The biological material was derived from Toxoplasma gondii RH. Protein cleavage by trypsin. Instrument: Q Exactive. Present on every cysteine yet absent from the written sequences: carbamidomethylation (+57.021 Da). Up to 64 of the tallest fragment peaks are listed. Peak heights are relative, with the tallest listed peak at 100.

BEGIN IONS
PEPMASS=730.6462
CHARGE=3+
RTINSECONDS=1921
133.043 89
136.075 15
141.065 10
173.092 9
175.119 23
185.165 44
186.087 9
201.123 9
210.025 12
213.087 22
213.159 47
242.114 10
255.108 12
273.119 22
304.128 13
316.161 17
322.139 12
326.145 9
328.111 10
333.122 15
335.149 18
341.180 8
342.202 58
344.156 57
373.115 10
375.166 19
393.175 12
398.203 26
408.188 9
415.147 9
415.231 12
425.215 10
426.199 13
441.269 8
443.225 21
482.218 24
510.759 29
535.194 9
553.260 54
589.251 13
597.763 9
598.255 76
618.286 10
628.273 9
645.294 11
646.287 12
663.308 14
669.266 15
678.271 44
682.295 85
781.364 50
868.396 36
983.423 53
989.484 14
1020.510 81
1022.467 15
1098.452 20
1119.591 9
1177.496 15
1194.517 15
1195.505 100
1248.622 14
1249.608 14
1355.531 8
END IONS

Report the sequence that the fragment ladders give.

Precursor (3+) at m/z 730.6462: neutral mass 2188.917 Da.

y ions read from the C-terminal end; the starting point is water plus a proton (19.018):
y1 175.119: +156.101 = R
y2 335.149: +160.030 = C(+57.02)
y3 482.218: +147.069 = F
y4 553.260: +71.042 = A
y5 682.295: +129.035 = E
y6 781.364: +99.069 = V
y7 868.396: +87.032 = S
y8 983.423: +115.027 = perhaps D
y9 1098.452: +115.029 = D
y10 1195.505: +97.053 = P
y11 1355.531: +160.026 = C(+57.02)
Subtracting the last y ion from MH+: 834.39 = a gap (residues unknown)

The b-ion series, read from the N-terminus, with a start of 1.007 (one proton):
b? 273.119: +272.112 = a gap (residues unknown)
b? 344.156: +71.037 = A
b? 443.225: +99.069 = V
b? 663.308: +220.083 = tentatively G + Y, order unknown

Given the precursor mass, the b ion at 663.308 and the y ion at 1355.531 break bonds that are 172.09 apart: tentatively A + T, order unknown

The steps fix [272.112 Da]AV[220.083 Da][172.09 Da]CPD[115.027 Da]SVEAFCR, where a mass stands for residues that they leave open.

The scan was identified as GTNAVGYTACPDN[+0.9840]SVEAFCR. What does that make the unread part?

272.112: GTN, 272.112 by calculation
220.083: GY, 220.085 by calculation
172.09: TA, 172.085 by calculation
115.027: N[+0.9840], 115.027 by calculation
Its calculated mass is 2188.915 Da, and the precursor gives 2188.917.

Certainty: near certain
Fragment assignments:
- y10, 1195.505
- Imm-C(cam), 133.043
- y5, 682.295
- y10++, 598.255
- b4, 344.156
- y4, 553.260
- y8, 983.423
- y6, 781.364
- y11++, 678.271
- y7, 868.396
- y3, 482.218
- y1, 175.119
- PD internal, 213.087
- b3, 273.119
- b5, 443.225
- y9, 1098.452
- y2, 335.149
- a4, 316.161
- TAC internal, 333.122
- y10-H2O, 1177.496
- Imm-Y, 136.075
- y11-H2O++, 669.266
- b7, 663.308
- GYT-H2O internal, 304.128
- b5-NH3, 426.199
- y10-H2O++, 589.251
- a5, 415.231
- GYTA internal, 393.175
- b3-H2O, 255.108
- GYT internal, 322.139
- b7-NH3, 646.287
- b7-H2O, 645.294
- PDN[+0.9840] internal, 328.111
- b5-H2O, 425.215
- CPD internal, 373.115
- b2-H2O, 141.065
- NA internal, 186.087
- PDN[+0.9840]S internal, 415.147
- TA internal, 173.092
- b4-H2O, 326.145
- y11, 1355.531